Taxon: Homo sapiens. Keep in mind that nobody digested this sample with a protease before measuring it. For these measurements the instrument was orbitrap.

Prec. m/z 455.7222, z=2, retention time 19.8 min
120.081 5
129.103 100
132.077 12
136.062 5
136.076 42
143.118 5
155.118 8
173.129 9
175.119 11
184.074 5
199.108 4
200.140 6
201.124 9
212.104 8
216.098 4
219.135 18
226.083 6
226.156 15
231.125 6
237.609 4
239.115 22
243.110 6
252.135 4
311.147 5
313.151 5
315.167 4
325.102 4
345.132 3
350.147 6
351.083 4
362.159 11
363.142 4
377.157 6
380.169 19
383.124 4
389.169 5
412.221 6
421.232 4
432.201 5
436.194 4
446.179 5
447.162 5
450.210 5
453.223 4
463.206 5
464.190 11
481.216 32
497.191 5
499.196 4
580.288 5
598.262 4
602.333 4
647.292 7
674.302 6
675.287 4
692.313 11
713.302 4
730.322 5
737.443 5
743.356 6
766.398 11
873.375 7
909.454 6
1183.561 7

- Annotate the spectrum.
  * 481.216 = b4
* 380.169 = b3
* 219.135 = y2
* 692.313 = b6
* 464.190 = b4-NH3
* 362.159 = b3-H2O
* 201.124 = y2-H2O
* 674.302 = b6-H2O
* 412.221 = y4-H2O
* 226.083 = b2-NH3
* 243.110 = b2
* 313.151 = int. TPN
* 463.206 = b4-H2O
* 450.210 = int. HTPN
* 363.142 = b3-NH3
* 675.287 = b6-NH3
* 315.167 = y3-H2O
* 453.223 = a4

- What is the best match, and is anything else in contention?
  1) NQHTPNTV, probability 95%

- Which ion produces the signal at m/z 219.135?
  The signal at m/z 219.135 corresponds to y2, namely the last 2 residues (TV), charge 1+.

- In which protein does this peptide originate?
  tRNA (adenine(37)-N6)-methyltransferase (TRMO, Q9BU70), residues 181 to 188.